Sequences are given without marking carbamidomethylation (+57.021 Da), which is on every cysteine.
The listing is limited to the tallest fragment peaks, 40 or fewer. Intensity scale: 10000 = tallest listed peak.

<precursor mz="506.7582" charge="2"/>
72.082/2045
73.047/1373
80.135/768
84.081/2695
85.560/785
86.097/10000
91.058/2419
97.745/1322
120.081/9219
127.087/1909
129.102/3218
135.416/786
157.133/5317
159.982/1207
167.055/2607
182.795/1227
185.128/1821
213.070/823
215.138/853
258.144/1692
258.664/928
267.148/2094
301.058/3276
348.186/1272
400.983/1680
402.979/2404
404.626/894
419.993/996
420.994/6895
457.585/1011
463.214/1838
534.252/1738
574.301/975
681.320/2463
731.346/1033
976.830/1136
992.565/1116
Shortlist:
1) ALFFADSNK [99%]
Elemental formula: C47H69N11O14 | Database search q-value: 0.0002 | Neutral mass: 1011.502 Da | Residues whose order the peaks leave open: A1-L2, S7-K9
Fragment matches:
72.082/2045 n/a
73.047/1373 n/a
80.135/768 n/a
84.081/2695 immonium K-17
85.560/785 n/a
86.097/10000 immonium L/I
91.058/2419 n/a
97.745/1322 n/a
120.081/9219 immonium F
127.087/1909 n/a
129.102/3218 y1-18
135.416/786 n/a
157.133/5317 a2
159.982/1207 n/a
167.055/2607 n/a
182.795/1227 n/a
185.128/1821 b2
213.070/823 n/a
215.138/853 n/a
258.144/1692 n/a
258.664/928 n/a
267.148/2094 n/a
301.058/3276 n/a
348.186/1272 y3
400.983/1680 n/a
402.979/2404 n/a
404.626/894 n/a
419.993/996 n/a
420.994/6895 n/a
457.585/1011 n/a
463.214/1838 y4
534.252/1738 y5
574.301/975 n/a
681.320/2463 y6
731.346/1033 n/a
976.830/1136 n/a
992.565/1116 n/a

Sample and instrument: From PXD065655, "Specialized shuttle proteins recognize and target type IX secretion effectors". The sample is from Flavobacterium johnsoniae. Conditions of this sample: strain: CJ1827 (streptomycin-resistant derivative of ATCC 17061); material: cell lysate; medium: Casitone Yeast Extract (CYE); extract: anti-GFP co-immunoprecipitation after DSSO cross-linking. Proteins were digested with trypsin. MS instrument: Q Exactive Plus. Note that fragments of known charge are reported as if singly charged.